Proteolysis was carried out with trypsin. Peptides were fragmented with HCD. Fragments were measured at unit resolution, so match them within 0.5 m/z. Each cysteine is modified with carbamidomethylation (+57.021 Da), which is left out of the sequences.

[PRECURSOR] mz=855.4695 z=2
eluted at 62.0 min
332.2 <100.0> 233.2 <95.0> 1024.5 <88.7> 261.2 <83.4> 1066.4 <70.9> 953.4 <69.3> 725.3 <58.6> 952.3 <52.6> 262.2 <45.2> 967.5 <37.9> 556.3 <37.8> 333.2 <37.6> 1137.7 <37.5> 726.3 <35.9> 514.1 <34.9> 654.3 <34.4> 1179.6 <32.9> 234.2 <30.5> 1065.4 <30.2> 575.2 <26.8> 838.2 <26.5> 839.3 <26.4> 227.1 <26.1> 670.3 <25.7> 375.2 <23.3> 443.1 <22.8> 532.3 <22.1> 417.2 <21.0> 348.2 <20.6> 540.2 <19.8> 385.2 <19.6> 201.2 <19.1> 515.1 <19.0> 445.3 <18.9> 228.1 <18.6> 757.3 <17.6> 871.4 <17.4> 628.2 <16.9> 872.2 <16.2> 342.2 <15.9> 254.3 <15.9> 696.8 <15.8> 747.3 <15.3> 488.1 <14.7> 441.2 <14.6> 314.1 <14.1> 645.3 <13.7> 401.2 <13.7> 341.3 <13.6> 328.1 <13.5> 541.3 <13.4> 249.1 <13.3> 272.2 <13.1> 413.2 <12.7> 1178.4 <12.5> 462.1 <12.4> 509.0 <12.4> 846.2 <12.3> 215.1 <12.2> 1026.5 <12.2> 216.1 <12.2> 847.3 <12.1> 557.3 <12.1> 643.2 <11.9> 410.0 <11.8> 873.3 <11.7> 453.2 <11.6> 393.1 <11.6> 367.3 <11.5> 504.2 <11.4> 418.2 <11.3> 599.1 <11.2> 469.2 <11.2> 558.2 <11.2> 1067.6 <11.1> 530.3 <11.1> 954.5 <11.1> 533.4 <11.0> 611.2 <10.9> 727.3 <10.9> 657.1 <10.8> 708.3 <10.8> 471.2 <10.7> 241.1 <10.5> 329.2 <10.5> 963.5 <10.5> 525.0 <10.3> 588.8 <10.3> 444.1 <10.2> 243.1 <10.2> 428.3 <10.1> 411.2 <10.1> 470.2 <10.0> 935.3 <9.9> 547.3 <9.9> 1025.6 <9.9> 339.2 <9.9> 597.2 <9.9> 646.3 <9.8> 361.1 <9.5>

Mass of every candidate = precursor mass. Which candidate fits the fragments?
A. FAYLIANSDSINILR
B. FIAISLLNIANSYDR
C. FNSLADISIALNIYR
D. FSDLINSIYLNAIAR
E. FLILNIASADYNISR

Option B, FIAISLLNIANSYDR. How many b and y ions does each candidate match? 3 for A, 15 for B, 5 for C, 2 for D and 6 for E.

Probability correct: 0.99
Fragment assignments: 233.2 (a2); 243.1 (b2-H2O); 261.2 (b2); 272.2 (y2-H2O); 314.1 (b3-H2O); 332.2 (b3); 445.3 (b4); 453.2 (y3); 532.3 (b5); 540.2 (y4); 645.3 (b6); 654.3 (y5); 708.3 (y6-NH3); 725.3 (y6); 726.3 (y6 isotope); 952.3 (y8); 1065.4 (y9)